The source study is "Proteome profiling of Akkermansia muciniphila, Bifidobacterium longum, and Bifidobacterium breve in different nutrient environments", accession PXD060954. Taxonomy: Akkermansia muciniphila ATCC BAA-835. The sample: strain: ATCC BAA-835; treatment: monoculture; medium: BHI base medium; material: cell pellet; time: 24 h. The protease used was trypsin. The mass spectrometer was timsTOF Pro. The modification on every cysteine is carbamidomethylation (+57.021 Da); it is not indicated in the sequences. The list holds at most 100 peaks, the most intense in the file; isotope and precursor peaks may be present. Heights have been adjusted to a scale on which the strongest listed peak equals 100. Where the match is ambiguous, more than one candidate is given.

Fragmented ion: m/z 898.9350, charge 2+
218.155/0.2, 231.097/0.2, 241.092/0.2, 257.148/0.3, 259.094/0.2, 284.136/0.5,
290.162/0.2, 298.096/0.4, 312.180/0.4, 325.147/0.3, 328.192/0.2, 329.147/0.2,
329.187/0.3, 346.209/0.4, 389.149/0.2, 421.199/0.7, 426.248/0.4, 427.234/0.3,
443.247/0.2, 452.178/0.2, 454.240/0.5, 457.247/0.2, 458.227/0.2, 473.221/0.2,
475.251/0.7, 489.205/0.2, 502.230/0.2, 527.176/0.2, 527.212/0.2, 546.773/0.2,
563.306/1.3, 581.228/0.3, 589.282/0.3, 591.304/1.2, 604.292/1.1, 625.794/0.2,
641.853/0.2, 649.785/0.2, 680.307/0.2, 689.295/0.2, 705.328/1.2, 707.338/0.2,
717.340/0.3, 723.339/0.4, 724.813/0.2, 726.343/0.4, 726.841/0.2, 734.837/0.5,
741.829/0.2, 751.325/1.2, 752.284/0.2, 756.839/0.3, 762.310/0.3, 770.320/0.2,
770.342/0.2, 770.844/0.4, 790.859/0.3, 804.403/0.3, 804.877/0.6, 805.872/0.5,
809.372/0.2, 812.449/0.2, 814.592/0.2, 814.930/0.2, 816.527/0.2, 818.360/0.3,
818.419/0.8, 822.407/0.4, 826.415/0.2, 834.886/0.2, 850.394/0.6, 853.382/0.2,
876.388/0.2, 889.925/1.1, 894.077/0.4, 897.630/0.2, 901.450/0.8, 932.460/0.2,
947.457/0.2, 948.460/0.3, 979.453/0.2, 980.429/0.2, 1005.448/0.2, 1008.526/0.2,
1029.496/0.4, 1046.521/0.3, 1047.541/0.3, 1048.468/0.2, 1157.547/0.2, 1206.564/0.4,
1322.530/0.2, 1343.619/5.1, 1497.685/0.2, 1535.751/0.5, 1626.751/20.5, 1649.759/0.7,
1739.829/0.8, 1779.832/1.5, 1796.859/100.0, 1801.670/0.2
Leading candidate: GLPWHCVELTEEQAK
Conf.: high, 90%
Next best: n/a
Theoretical neutral mass: 1795.8563 Da
Protein: Saccharopine dehydrogenase (Amuc_0148, B2ULU8)
Position in protein: 388-402
Organism: Akkermansia muciniphila
Fragment annotation: 346.21: y3 +QAK; 475.25: y4 +E; 604.29: y5 +E; 705.33: y6 +T; 818.42: y7 +L; 947.46: y8 +E; 1046.52: y9 +V; 1206.56: y10 +C; 1343.62: y11 +H; 1626.75: y13 +PW; 1739.83: y14 +L; 454.24: b4; 591.30: b5 +H; 751.33: b6 +C; 850.39: b7 +V; 979.45: b8 +E; 546.77: b9²⁺ +L; 726.34: b12²⁺ +TEE; 457.25: y4-H2O; 458.23: y4-NH3; 1029.50: y9-NH3; 756.84: y12-NH3²⁺; 804.88: y13-H2O²⁺; 426.25: a4; 563.31: a5; 723.34: a6; 822.41: a7; 889.93: p-H2O²⁺; 1796.86: p; 389.15: internal CVE; 421.20: internal PWH; 443.25: internal VELT; 473.22: internal ELTE; 502.23: internal CVEL; 581.23: internal PWHC; 726.84: b12²⁺+i